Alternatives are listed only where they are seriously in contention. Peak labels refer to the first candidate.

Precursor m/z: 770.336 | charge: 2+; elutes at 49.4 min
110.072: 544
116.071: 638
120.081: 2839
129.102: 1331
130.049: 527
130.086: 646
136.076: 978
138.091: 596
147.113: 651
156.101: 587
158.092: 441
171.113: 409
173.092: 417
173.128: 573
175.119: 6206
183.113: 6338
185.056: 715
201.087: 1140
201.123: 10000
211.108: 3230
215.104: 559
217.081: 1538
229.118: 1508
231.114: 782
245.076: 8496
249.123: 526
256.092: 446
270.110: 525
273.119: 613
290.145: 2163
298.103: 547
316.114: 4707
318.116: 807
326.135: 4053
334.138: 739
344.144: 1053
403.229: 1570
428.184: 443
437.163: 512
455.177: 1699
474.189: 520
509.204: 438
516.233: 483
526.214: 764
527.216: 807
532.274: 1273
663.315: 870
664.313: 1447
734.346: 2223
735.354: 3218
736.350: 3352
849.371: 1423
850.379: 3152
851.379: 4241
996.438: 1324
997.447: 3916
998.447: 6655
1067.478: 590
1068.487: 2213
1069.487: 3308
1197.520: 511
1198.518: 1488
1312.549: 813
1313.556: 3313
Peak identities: 120.081 F immonium; 158.092 y1-17; 175.119 y1; 201.123 a2; 211.108 b2-18; 229.118 b2; 273.119 y2-17; 290.145 y2; 298.103 int(DEA-18); 316.114 int(DEA); 326.135 b3-18; 334.138 int(AFD); 344.144 b3; 403.229 y3; 455.177 b4-18; 526.214 b5-18; 532.274 y4; 663.315 y5; 734.346 y6; 849.371 y7; 996.438 y8; 1067.478 y9
Candidates, best first:
1. EVDEAFDAMEIDR	0.99
Molecular formula: C64H98N16O26S; Calculated mass: 1538.6559 Da; Explained intensity: 41%; Bond coverage: 11 of 12; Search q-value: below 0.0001; Protein match: Myosin regulatory light chain 2 (LOC103515034, A0A3Q0J580); Residues: 98-110; Taxon: Diaphorina citri; Order not fixed by the main ion series: E1-V2

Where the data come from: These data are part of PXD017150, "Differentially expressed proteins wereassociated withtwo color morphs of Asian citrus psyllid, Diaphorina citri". Material from Diaphorina citri was analysed. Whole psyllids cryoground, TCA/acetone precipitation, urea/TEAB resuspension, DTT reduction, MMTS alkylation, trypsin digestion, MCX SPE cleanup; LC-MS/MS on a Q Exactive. The digestion used trypsin. The mass spectrometer was Q Exactive.